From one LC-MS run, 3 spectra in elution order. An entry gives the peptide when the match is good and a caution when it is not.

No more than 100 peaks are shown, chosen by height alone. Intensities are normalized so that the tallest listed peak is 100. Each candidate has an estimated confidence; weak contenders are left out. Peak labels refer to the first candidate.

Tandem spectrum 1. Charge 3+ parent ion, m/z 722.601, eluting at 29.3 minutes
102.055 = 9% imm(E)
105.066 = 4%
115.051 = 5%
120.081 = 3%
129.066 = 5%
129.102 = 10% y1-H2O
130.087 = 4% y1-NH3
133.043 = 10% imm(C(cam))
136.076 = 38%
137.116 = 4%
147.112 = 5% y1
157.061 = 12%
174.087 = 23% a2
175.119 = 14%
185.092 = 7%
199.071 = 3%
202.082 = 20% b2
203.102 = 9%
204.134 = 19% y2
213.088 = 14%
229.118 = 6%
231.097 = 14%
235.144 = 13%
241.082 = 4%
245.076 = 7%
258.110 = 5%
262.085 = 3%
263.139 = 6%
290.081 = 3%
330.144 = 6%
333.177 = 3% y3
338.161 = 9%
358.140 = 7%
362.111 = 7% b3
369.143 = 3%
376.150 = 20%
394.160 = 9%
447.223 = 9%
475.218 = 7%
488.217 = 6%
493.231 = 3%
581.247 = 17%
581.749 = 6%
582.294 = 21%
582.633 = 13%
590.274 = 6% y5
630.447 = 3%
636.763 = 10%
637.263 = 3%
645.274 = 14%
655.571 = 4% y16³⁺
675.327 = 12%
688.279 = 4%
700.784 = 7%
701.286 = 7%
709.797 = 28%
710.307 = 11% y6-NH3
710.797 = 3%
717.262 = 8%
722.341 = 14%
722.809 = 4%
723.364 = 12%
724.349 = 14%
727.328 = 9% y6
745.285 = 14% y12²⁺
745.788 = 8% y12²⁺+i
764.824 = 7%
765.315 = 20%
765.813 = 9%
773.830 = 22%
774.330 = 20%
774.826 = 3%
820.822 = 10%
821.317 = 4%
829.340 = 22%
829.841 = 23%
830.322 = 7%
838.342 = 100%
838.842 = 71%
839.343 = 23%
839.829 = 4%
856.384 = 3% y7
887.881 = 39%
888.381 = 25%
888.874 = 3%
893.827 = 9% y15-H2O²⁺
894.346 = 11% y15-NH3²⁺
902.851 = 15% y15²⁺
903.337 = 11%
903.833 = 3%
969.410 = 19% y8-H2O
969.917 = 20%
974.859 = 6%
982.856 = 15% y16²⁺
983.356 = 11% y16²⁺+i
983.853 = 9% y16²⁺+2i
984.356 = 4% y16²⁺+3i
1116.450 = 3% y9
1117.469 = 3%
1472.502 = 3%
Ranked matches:
1) NSC(cam)EGEDEEEMEHQEEGK, probability 99%
Elemental formula: C82H124N24O41S2
Protein match: Ubiquitin carboxyl-terminal hydrolase 4 (USP4, Q13107)
Precursor neutral mass: 2164.781 Da
Order not shown by the fragments: N1-S2, E4-E6, D7-E9, E10-M11, Q14-E15

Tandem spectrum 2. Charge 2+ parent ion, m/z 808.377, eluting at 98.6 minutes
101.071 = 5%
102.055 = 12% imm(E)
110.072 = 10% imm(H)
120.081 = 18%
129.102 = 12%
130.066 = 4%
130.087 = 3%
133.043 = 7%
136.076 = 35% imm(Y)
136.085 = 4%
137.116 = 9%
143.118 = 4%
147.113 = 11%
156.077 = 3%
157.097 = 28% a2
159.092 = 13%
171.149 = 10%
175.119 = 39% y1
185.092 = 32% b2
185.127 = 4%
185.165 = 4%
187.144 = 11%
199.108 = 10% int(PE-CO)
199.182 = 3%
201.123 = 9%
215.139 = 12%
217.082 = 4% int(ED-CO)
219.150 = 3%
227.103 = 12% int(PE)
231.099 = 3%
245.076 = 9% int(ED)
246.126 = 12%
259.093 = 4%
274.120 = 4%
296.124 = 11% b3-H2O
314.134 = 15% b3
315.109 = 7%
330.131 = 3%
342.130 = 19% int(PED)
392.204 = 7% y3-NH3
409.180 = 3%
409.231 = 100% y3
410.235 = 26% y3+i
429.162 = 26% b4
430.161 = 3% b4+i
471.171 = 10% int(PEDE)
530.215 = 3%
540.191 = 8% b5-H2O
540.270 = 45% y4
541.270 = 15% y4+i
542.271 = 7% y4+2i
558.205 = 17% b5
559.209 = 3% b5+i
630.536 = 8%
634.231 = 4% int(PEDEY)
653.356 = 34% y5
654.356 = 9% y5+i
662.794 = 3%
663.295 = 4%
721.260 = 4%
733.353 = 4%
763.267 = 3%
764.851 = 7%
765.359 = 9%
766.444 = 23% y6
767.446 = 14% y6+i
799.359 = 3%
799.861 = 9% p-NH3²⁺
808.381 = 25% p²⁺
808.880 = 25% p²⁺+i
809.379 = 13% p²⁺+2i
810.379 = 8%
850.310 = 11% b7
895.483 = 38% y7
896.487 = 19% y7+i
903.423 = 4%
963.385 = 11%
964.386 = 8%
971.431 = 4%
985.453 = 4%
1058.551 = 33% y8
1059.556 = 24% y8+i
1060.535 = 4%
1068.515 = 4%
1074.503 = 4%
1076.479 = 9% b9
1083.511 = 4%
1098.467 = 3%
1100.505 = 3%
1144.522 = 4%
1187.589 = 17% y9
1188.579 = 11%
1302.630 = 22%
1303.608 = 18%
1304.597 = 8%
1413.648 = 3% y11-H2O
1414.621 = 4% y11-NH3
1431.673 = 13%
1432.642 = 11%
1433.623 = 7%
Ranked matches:
1) SPEDEYELLMPHR, probability 99%
Elemental formula: C70H106N18O24S
Protein match: Germinal center-associated signaling and motility protein (GCSAM, Q8N6F7)
Precursor neutral mass: 1614.739 Da
Order not shown by the fragments: S1-P2, P11-H12

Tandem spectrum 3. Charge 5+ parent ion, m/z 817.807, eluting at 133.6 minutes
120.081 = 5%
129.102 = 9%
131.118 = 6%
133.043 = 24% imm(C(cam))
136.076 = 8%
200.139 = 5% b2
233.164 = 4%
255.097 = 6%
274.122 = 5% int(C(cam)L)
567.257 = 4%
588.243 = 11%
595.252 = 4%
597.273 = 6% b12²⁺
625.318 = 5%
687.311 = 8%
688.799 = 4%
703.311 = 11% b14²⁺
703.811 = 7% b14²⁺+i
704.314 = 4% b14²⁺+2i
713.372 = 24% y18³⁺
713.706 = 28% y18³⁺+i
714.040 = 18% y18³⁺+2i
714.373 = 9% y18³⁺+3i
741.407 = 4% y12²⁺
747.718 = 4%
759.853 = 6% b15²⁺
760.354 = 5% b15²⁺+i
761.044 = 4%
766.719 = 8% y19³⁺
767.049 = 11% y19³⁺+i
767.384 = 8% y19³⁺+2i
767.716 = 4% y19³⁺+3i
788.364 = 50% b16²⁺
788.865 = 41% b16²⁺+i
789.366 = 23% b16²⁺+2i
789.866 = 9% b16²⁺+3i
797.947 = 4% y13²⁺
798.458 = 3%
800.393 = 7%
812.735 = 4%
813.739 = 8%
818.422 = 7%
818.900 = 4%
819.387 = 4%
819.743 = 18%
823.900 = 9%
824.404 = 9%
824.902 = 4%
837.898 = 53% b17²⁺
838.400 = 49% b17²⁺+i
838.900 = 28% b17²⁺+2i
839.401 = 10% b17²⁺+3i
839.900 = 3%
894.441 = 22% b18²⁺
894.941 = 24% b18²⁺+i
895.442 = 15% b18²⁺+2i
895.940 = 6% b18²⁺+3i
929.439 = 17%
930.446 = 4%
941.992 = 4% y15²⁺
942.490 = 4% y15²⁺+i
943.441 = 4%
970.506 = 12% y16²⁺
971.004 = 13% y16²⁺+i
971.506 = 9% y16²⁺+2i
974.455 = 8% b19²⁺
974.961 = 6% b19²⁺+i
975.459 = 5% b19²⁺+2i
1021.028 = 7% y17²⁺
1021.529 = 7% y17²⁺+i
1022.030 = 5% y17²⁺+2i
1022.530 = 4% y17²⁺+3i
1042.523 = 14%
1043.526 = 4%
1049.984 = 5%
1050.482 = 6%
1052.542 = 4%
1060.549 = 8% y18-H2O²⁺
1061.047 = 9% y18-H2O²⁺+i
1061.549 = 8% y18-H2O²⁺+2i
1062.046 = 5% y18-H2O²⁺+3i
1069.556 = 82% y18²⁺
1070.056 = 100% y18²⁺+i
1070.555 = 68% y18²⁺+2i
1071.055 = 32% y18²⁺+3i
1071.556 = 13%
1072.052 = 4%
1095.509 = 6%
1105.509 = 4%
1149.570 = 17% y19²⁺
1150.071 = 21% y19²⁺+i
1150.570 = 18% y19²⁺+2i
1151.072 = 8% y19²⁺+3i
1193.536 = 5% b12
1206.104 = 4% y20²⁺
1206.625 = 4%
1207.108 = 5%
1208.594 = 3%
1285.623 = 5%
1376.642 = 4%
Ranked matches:
1) KAPDAGGC(cam)LHADPDLGVLC(cam)PTGC(cam)QLQEALLQ(deam)QERPIR, probability 30%
2) KAPDAGGC(cam)LHADPDLGVLC(cam)PTGC(cam)QLQEALLQQ(deam)ERPIR, probability 30%
3) KAPDAGGC(cam)LHADPDLGVLC(cam)PTGC(cam)QLQ(deam)EALLQQERPIR, probability 25%
The fragments leave the site open.
Protein match: Fibrinogen beta chain (FGB, P02675)
Precursor neutral mass: 4083.999 Da

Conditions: Origin (species): Homo sapiens. Experimental condition: material: formalin-fixed paraffin-embedded tumor tissue; clinical group: diffuse large B-cell lymphoma; mixed: patient tumor and super-SILAC cell line standard; extract: tryptic peptides, strong anion exchange fractionation. Protein digestion was performed with trypsin. Peptides were fragmented with HCD.